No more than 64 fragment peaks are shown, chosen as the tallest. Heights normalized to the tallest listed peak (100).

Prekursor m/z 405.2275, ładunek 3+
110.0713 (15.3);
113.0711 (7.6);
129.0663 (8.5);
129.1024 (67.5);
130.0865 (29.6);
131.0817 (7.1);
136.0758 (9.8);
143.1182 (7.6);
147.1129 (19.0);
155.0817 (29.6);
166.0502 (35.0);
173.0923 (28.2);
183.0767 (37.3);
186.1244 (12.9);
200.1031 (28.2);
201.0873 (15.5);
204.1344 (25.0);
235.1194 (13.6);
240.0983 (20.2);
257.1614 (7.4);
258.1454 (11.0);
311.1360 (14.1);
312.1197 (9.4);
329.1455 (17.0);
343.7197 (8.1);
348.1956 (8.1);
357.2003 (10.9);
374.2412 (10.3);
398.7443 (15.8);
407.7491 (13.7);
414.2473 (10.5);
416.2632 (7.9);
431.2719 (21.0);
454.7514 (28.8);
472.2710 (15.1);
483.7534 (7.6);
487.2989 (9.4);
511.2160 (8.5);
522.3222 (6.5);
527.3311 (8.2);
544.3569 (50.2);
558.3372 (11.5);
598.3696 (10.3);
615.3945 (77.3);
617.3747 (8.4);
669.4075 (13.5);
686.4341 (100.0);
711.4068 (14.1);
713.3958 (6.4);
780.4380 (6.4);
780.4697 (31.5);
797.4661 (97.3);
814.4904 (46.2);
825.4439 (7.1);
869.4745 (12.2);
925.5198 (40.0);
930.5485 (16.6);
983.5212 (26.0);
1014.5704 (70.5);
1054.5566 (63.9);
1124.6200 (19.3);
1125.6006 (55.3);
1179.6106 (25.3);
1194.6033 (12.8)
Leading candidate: AQAEQAALRQK
Match confidence: firm, 99%
Modified residues: none
Precursor error: +2.6 ppm
Observed mass: 1212.661 Da
Annotated peaks:
129.1024 y(1)-H2O
130.0865 y(1)-NH3
147.1129 y(1)
173.0923 internal-AE-CO
183.0767 b(2)-NH3
200.1031 b(2)
201.0873 internal-AE
257.1614 y(2)-H2O
258.1454 y(2)-NH3
311.1360 internal-QAE-H2O
329.1455 internal-QAE
343.7197 y(6)++
407.7491 y(7)++
414.2473 y(3)-NH3
431.2719 y(3)
472.2710 y(8)++
511.2160 b(5)-NH3
527.3311 y(4)-NH3
544.3569 y(4)
598.3696 y(5)-NH3
615.3945 y(5)
669.4075 y(6)-NH3
686.4341 y(6)
797.4661 y(7)-NH3
814.4904 y(7)
925.5198 y(8)-H2O
1014.5704 y(9)
1124.6200 y(10)-H2O
1125.6006 y(10)-NH3

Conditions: Material from Homo sapiens was analysed. The peptides were analyzed without enzymatic digestion. Instrument | Orbitrap Ascend.